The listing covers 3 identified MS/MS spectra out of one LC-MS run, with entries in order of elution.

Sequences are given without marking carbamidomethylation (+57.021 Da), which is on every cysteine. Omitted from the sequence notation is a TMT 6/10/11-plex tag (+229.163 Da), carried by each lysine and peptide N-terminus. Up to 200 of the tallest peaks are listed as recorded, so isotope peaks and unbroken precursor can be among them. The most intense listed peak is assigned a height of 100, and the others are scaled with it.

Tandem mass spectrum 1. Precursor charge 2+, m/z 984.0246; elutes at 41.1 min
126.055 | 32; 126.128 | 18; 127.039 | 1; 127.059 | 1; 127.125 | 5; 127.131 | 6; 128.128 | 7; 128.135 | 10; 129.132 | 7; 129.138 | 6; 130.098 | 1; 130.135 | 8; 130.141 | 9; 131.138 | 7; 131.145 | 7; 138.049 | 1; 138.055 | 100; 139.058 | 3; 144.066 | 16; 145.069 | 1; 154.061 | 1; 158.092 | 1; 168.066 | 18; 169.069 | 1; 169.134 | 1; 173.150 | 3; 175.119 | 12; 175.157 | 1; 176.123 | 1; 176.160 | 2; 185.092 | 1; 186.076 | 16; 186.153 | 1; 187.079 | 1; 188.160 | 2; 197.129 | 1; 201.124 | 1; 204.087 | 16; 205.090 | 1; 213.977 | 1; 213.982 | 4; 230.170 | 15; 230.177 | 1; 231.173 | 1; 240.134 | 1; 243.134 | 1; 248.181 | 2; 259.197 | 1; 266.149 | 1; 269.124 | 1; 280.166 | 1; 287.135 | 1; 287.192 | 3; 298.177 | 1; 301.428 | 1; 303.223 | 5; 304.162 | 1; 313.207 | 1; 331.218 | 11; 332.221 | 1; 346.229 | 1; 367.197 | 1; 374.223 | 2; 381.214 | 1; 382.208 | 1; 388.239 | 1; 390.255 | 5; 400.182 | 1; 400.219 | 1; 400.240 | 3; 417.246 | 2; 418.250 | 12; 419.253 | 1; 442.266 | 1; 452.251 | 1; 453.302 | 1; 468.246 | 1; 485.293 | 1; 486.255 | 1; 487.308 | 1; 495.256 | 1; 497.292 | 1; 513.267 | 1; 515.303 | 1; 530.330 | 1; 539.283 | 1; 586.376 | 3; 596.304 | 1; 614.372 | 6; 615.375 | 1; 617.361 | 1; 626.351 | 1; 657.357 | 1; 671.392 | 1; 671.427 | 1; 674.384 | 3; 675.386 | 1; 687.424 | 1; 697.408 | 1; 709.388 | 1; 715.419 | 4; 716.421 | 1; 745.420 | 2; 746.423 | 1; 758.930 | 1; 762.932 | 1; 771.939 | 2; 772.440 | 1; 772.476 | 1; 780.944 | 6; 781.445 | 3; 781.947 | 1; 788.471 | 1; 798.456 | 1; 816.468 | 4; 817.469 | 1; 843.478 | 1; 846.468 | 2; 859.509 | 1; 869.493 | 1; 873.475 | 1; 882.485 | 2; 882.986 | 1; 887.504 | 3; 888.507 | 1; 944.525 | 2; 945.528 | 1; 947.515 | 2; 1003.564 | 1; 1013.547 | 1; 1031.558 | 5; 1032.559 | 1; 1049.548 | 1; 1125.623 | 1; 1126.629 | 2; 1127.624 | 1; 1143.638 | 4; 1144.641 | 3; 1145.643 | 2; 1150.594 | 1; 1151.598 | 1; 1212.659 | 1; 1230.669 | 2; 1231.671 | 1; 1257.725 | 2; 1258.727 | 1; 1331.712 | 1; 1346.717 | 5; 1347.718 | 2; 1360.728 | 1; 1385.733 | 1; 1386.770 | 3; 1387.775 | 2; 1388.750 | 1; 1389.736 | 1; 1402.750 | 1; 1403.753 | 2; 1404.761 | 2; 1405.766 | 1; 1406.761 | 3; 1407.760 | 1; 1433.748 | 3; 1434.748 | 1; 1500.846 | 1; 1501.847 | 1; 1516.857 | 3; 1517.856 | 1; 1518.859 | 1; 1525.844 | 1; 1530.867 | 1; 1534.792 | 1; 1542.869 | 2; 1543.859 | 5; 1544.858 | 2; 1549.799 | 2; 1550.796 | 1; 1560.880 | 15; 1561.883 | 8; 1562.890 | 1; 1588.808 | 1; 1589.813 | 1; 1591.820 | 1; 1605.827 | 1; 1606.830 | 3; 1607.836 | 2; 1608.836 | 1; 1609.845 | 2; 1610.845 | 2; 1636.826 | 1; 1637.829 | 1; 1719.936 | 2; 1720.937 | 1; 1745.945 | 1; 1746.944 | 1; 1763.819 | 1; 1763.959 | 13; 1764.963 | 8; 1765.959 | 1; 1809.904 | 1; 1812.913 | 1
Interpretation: TSPVTTAGSLLER plus O-linked sugar of composition HexNAc2 (+406.159 Da), site not determined
Certainty: 90%
Precursor neutral mass: 1966.035 Da
Annotated peaks:
tag reporter: 126.128
tag reporter: 127.125
tag reporter: 127.131
tag reporter: 128.128
tag reporter: 128.135
tag reporter: 129.132
tag reporter: 129.138
tag reporter: 130.135
tag reporter: 130.141
tag reporter: 131.138
tag reporter: 131.145
ox HexNAc fragment: 138.055
ox HexNAc fragment isotope: 139.058
ox HexNAc fragment: 144.066
ox HexNAc fragment isotope: 145.069
y1-NH3: 158.092
ox HexNAc-2H2O: 168.066
ox HexNAc-2H2O isotope: 169.069
PV-CO internal: 169.134
y1: 175.119
y1 isotope: 176.123
SP internal: 185.092
ox HexNAc-H2O: 186.076
ox HexNAc-H2O isotope: 187.079
PV internal: 197.129
VT internal: 201.124
ox HexNAc: 204.087
ox HexNAc isotope: 205.090
whole tag: 230.170
whole tag isotope: 231.173
LE internal: 243.134
PVT-H2O internal: 280.166
PVT internal: 298.177
a1: 303.223
y2: 304.162
b1: 331.218
b1 isotope: 332.221
a2: 390.255
y3-NH3: 400.219
b2-H2O: 400.240
y3: 417.246
b2: 418.250
b2 isotope: 419.253
y4: 530.330
a4: 586.376
b4: 614.372
b4 isotope: 615.375
y5: 617.361
y6: 674.384
y6 isotope: 675.386
a5: 687.424
b5-H2O: 697.408
b5: 715.419
b5 isotope: 716.421
y7: 745.420
y7 isotope: 746.423
Y0(2+): 780.944
Y0(2+) isotope: 781.445
Y0(2+) 2nd isotope: 781.947
a6: 788.471
b6-H2O: 798.456
b6: 816.468
b6 isotope: 817.469
y8: 846.468
a7: 859.509
b7-H2O: 869.493
Y1(2+): 882.485
Y1(2+) isotope: 882.986
b7: 887.504
b7 isotope: 888.507
b8: 944.525
b8 isotope: 945.528
y9: 947.515
a9: 1003.564
b9-H2O: 1013.547
b9: 1031.558
b9 isotope: 1032.559
b10-H2O: 1126.629
b10-H2O isotope: 1127.624
y11: 1143.638
y11 isotope: 1144.641
y11 2nd isotope: 1145.643
y12: 1230.669
y12 isotope: 1231.671
b11: 1257.725
b11 isotope: 1258.727
b12: 1386.770
b12 isotope: 1387.775
Y0: 1560.880
Y0 isotope: 1561.883
Y0 2nd isotope: 1562.890
Y1: 1763.959
Y1 isotope: 1764.963
Y1 2nd isotope: 1765.959

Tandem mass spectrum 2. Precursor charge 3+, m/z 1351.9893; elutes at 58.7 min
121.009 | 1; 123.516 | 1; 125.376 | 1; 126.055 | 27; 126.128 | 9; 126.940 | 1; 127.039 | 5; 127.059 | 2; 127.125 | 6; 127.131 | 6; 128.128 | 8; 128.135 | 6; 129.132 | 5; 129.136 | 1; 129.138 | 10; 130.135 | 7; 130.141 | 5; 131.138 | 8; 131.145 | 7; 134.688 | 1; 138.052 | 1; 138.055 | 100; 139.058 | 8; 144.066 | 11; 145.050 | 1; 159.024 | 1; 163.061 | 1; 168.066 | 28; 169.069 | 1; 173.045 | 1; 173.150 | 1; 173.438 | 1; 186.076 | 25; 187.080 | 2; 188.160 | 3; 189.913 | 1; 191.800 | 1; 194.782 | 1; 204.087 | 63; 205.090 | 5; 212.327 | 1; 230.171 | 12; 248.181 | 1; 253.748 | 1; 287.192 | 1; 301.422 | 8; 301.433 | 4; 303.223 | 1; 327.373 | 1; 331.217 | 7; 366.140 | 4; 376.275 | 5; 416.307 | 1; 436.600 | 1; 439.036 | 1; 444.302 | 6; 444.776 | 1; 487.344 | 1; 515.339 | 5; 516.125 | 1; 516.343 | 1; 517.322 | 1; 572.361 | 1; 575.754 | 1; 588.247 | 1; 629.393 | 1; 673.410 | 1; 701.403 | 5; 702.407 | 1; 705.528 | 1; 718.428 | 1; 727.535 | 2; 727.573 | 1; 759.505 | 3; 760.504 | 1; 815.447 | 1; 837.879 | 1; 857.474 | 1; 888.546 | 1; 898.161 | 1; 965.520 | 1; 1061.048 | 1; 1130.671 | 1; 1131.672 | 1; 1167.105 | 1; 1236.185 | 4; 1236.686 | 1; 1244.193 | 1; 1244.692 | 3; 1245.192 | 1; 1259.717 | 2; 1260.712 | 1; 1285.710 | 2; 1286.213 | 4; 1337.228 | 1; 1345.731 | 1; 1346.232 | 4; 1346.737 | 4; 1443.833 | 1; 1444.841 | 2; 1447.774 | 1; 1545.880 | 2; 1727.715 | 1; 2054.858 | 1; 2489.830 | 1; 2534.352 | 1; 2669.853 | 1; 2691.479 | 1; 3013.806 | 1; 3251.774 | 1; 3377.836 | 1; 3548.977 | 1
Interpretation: TLAGENQTALEIEELNRK plus an N-glycan near 1566 Da; its composition is open, taking the precursor as the M+1 isotope peak
Certainty: 90%
Precursor neutral mass: 4052.946 Da
Annotated peaks:
tag reporter: 126.128
tag reporter: 127.125
tag reporter: 127.131
tag reporter: 128.128
tag reporter: 128.135
tag reporter: 129.132
tag reporter: 129.136
tag reporter: 129.138
tag reporter: 130.135
tag reporter: 130.141
tag reporter: 131.138
tag reporter: 131.145
ox HexNAc fragment: 138.055
ox HexNAc fragment isotope: 139.058
ox HexNAc fragment: 144.066
ox HexNAc-2H2O: 168.066
ox HexNAc-2H2O isotope: 169.069
ox HexNAc-H2O: 186.076
ox HexNAc-H2O isotope: 187.080
ox HexNAc: 204.087
ox HexNAc isotope: 205.090
whole tag: 230.171
b1: 331.217
ox HexHexNAc: 366.140
y1: 376.275
b2: 444.302
b3: 515.339
b3 isotope: 516.343
b4: 572.361
a5: 673.410
b5: 701.403
b5 isotope: 702.407
y4: 759.505
y4 isotope: 760.504
y7: 1130.671
y7 isotope: 1131.672
Y0(2+): 1244.193
Y0(2+) isotope: 1244.692
Y0(2+) 2nd isotope: 1245.192
y8: 1259.717
y8 isotope: 1260.712
Y1(2+): 1345.731
y10: 1443.833

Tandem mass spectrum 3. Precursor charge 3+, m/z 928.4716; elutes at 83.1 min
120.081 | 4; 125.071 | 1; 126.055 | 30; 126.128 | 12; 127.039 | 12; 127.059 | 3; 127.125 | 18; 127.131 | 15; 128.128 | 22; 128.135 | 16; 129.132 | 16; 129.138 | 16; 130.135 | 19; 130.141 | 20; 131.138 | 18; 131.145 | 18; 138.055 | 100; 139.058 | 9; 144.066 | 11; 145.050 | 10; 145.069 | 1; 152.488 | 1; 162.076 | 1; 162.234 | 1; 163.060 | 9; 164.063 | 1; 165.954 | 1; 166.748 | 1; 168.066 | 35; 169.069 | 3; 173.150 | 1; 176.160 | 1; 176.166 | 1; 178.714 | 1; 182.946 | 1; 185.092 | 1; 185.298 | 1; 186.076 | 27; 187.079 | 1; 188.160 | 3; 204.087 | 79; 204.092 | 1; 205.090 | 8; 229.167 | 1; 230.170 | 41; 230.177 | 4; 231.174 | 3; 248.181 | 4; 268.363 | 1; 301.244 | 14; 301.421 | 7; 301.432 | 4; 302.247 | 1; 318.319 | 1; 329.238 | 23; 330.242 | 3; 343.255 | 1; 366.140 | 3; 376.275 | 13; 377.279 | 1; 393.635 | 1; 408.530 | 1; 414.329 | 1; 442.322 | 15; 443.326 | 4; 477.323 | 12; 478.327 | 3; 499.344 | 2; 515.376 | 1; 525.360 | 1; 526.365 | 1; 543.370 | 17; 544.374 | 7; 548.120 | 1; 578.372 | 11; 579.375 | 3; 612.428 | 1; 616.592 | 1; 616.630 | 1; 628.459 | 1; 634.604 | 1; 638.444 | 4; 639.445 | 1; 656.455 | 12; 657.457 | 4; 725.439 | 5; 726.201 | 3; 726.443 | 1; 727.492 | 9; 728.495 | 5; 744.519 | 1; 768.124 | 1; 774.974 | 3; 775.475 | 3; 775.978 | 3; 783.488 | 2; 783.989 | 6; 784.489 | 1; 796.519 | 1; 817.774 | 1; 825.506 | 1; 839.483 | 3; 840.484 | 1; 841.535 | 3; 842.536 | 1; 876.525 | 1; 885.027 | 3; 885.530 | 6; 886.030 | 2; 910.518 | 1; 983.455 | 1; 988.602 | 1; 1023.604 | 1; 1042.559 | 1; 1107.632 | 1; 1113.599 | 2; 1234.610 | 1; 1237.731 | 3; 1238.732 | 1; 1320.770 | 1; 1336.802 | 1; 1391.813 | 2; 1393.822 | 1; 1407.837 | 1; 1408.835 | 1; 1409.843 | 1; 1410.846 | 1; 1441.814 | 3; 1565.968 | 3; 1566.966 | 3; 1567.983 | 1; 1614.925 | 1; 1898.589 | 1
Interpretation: VLTLAN[Glycan:HexNAc2Hex5]FTTK picked at isotope +1
Certainty: 90%
Monoisotopic mass: 2781.3823 Da | Species: Mus musculus | Precursor neutral mass: 2782.393 Da (M+1 peak)
Annotated peaks:
imm. F: 120.081
tag reporter: 126.128
tag reporter: 127.125
tag reporter: 127.131
tag reporter: 128.128
tag reporter: 128.135
tag reporter: 129.132
tag reporter: 129.138
tag reporter: 130.135
tag reporter: 130.141
tag reporter: 131.138
tag reporter: 131.145
ox HexNAc fragment: 138.055
ox HexNAc fragment isotope: 139.058
ox HexNAc fragment: 144.066
ox HexNAc fragment isotope: 145.069
ox HexNAc-2H2O: 168.066
ox HexNAc-2H2O isotope: 169.069
ox HexNAc-H2O: 186.076
ox HexNAc-H2O isotope: 187.079
ox HexNAc: 204.087
ox HexNAc isotope: 205.090
whole tag: 230.170
whole tag isotope: 231.174
a1: 301.244
a1 isotope: 302.247
b1: 329.238
b1 isotope: 330.242
ox HexHexNAc: 366.140
y1: 376.275
y1 isotope: 377.279
b2: 442.322
b2 isotope: 443.326
y2: 477.323
y2 isotope: 478.327
b3-H2O: 525.360
b3-H2O isotope: 526.365
b3: 543.370
b3 isotope: 544.374
y3: 578.372
y3 isotope: 579.375
a4: 628.459
b4-H2O: 638.444
b4-H2O isotope: 639.445
b4: 656.455
b4 isotope: 657.457
y4: 725.439
y4 isotope: 726.443
b5: 727.492
b5 isotope: 728.495
Y0(2+): 783.488
Y0(2+) isotope: 783.989
Y0(2+) 2nd isotope: 784.489
y5: 839.483
y5 isotope: 840.484
b6: 841.535
b6 isotope: 842.536
Y1(2+): 885.027
Y1(2+) isotope: 885.530
Y1(2+) 2nd isotope: 886.030
y6: 910.518
b7: 988.602
y7: 1023.604
y9: 1237.731
y9 isotope: 1238.732
Y0: 1565.968
Y0 isotope: 1566.966
Y0 2nd isotope: 1567.983

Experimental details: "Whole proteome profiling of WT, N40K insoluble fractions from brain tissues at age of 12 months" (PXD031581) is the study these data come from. Origin (species): Mus musculus. Digest: trypsin. Instrument: Q Exactive HF, HCD.